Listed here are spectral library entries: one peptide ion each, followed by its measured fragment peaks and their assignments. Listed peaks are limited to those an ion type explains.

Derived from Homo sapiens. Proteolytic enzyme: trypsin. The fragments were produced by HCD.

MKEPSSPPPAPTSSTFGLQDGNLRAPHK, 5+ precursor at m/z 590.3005
101.071(11) "Q immonium"
104.053(10) "M immonium"
110.071(10) "H immonium"
120.081(100) "F immonium"
129.102(36) "y1-H2O"
130.086(12) "y1-NH3"
141.102(11) "internal PA-CO"
143.118(13) "internal GL-CO"
147.112(17) "y1"
169.097(9) "internal PA"
171.113(18) "internal GL"
199.107(9) "internal PT"
363.202(12) "internal PPPA"
370.173(13) "b7-H2O²⁺"
379.177(10) "b7²⁺"
389.184(10) "b3"
427.704(13) "b8²⁺"
446.758(21) "y8²⁺"
504.271(19) "y9²⁺"
559.293(13) "y10-H2O²⁺"
559.790(24) "y10-NH3²⁺"
568.302(36) "y10²⁺"
624.845(17) "y11²⁺"
625.342(17) "y11²⁺+i"
642.294(14) "b6-H2O"
642.666(13) "y18³⁺"
644.844(12) "y12-NH3²⁺"
653.354(88) "y12²⁺"
660.298(22) "b6"
726.887(46) "y13²⁺"
731.044(13) "y21³⁺"
739.350(9) "b7-H2O"
777.415(17) "y14²⁺"
820.928(11) "y15²⁺"
864.445(11) "y16²⁺"
892.511(15) "y8"
914.970(9) "y17²⁺"
963.492(10) "y18²⁺"
1007.534(11) "y9"
1022.501(10) "b10"
Posterior probability: 0.99

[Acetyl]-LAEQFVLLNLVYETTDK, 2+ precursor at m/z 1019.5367
101.071(8) "Q immonium"
120.080(6) "F immonium"
128.107(23) "a1"
129.103(5) "y1-H2O"
147.113(6) "y1"
199.144(24) "a2"
209.128(34) "b2-H2O"
227.139(41) "b2"
240.097(10) "internal EQ-H2O"
248.138(5) "internal QF-CO"
258.108(15) "internal EQ"
276.134(7) "internal QF"
329.145(9) "internal AEQ"
341.218(6) "internal LLN"
356.181(42) "b3"
363.188(9) "y3"
375.202(8) "internal QFV"
405.173(6) "internal EQF"
440.286(4) "internal VLLN"
454.304(5) "internal LLNL"
456.245(10) "a4"
464.234(23) "y4"
466.229(9) "b4-H2O"
484.240(94) "b4"
575.270(7) "y5-H2O"
593.278(21) "y5"
603.312(14) "a5"
613.298(10) "b5-H2O"
614.280(7) "b5-NH3"
631.307(100) "b5"
712.361(6) "b6-H2O"
730.375(53) "b6"
738.336(6) "y6-H2O"
756.339(47) "y6"
843.458(19) "b7"
855.407(29) "y7"
968.488(18) "y8"
1065.512(6) "y9-NH3"
1082.534(69) "y9"
1183.675(12) "b10"
1195.620(64) "y10"
1290.691(6) "y11-H2O"
1308.702(89) "y11"
1407.771(56) "y12"
1554.836(37) "y13"
1555.839(45) "y13+i"
1665.869(4) "y14-NH3"
1682.904(6) "y14"
1683.907(9) "y14+i"
Posterior probability: 0.99

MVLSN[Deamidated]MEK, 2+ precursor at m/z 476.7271
102.055(13) "E immonium"
104.053(38) "M immonium"
129.102(44) "y1-H2O"
130.086(21) "y1-NH3"
147.112(33) "y1"
173.128(7) "internal LS-CO"
183.113(4) "internal LS-H2O"
201.123(11) "internal LS"
203.121(100) "a2"
231.116(21) "b2"
258.145(14) "y2-H2O"
276.155(15) "y2"
407.195(18) "y3"
522.223(16) "y4"
609.256(20) "y5"
722.335(38) "y6"
821.407(10) "y7"
Posterior probability: 0.99